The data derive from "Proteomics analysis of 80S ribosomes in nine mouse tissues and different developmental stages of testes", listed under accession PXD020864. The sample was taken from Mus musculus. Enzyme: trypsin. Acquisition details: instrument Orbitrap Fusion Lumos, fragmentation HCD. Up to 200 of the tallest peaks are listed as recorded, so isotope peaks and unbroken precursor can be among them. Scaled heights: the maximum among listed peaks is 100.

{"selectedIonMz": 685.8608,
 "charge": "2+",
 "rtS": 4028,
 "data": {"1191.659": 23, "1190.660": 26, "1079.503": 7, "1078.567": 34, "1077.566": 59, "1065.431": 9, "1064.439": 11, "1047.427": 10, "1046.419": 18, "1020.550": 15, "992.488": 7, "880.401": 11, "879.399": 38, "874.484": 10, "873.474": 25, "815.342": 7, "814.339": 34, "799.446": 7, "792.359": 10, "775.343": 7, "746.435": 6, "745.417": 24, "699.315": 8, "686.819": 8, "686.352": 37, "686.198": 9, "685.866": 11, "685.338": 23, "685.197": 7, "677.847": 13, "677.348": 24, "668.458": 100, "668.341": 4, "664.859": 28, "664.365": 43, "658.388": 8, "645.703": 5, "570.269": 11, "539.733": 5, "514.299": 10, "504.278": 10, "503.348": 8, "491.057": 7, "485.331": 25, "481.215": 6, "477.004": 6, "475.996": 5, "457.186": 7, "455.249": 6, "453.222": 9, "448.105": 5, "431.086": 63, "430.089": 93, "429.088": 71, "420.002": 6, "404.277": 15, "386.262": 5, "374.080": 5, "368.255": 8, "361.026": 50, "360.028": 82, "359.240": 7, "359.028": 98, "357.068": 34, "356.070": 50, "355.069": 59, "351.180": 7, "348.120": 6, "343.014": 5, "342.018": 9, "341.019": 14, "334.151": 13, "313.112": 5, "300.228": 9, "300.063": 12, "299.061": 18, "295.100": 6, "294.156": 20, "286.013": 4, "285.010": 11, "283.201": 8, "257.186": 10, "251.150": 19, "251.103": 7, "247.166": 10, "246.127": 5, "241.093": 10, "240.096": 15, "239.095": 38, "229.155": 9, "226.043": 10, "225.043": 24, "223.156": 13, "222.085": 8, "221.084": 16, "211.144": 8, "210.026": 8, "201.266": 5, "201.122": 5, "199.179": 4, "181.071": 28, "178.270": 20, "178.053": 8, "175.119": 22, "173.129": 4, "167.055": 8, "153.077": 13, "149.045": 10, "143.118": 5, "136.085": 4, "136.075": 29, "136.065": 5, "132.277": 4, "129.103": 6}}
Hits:
1. (+43.01)-HLGFQSAVEALR - fairly high, 85%
Modifications: carbamylation on the N-terminus; Precursor mass error: -2.3 ppm; Bonds covered: 8 of 11; Protein: Ketohexokinase (Khk, E9Q1Q9); Protein positions: 243-254; Neutral mass: 1369.707 Da
Peak labels:
153.077: a1+
175.119: y1+
181.071: b1+
294.156: b2+
351.180: b3+
359.240: y3+
658.388: y6+
677.348: p-NH3++
677.847: p-NH3++ 13C
685.866: p++
745.417: y7+
873.474: y8+
874.484: y8+ 13C
1020.550: y9+
1077.566: y10+
1078.567: y10+ 13C
1190.660: y11+
1191.659: y11+ 13C